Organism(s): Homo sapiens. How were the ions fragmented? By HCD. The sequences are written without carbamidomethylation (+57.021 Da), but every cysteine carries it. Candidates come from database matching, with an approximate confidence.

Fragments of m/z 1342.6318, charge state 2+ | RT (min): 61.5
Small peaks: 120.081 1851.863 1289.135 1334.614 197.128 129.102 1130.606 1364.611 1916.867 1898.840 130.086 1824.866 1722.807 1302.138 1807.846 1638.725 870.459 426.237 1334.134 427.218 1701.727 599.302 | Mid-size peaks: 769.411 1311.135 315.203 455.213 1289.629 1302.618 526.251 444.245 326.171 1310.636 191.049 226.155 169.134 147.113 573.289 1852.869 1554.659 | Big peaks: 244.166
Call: [Carbamyl]-M[Oxidation]VGSYGPRPEEYEFLTPVEEAPK
Confidence: 90%
Modifications: carbamylation on the N-terminus and oxidation on M1
Chemical formula: C120H178N28O40S
Theoretical neutral mass: 2683.2476 Da
Mass error: +0.5 ppm
Matched intensity: 80%
Source protein: Rho GDP-dissociation inhibitor 2 (ARHGDIB, P52566)
Residues: 142-164
Protein's organism: Homo sapiens
Residues whose order the peaks leave open: V2-E13, P17-V18
Peaks accounted for:
120.081  F immonium
129.102  y1-H2O
130.086  y1-NH3
147.113  y1
169.134  int. PV-CO
191.049  b1
197.128  int. PV
226.155  y2-H2O
244.166  y2
315.203  y3
326.171  int. PVE
426.237  y4-H2O
427.218  y4-NH3
444.245  y4
455.213  int. PVEE
526.251  int. PVEEA
573.289  y5
769.411  y7
870.459  y8
1130.606  y10
1310.636  precursor-CH4SO++
1311.135  precursor-CH4SO++ isotope
1334.134  precursor-NH3++
1554.659  b13
1701.727  b14
1851.863  b16-CH4SO
1852.869  b16-CH4SO isotope
1898.840  b16-NH3